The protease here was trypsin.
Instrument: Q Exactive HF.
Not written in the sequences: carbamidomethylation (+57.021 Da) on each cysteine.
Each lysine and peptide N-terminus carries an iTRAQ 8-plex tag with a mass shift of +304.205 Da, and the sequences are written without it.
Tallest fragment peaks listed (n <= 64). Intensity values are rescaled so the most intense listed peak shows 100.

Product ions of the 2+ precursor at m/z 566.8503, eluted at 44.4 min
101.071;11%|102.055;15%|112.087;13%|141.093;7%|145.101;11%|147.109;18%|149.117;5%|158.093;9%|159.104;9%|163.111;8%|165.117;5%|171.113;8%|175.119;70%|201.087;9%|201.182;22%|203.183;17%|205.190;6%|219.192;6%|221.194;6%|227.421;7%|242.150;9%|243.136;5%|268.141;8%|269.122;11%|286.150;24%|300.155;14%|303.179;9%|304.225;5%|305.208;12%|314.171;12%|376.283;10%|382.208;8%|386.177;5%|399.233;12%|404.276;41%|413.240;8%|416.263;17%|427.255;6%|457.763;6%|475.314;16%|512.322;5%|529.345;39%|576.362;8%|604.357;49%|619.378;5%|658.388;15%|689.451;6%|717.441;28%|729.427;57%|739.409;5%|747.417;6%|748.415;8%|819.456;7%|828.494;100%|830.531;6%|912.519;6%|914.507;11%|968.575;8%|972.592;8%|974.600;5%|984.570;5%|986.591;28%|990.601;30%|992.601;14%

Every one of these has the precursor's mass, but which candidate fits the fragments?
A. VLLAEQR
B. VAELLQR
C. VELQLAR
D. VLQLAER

Candidate B.

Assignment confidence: high, 99%
Ion assignments:
y1	175.12
y6	729.43
b3	604.36
b1	404.28
y4	529.35
b4	717.44
y2-NH3	286.15
y3	416.26
b2	475.31
immonium E	102.06
y5	658.39
immonium R-NH3	112.09
internal-AEL	314.17
y3-NH3	399.23
immonium Q	101.07
a1	376.28
internal-AE	201.09
internal-LQ	242.15
y1-NH3	158.09
y2	303.18
a3	576.36
internal-AELL	427.26
a4	689.45
b5	830.53
y4-NH3	512.32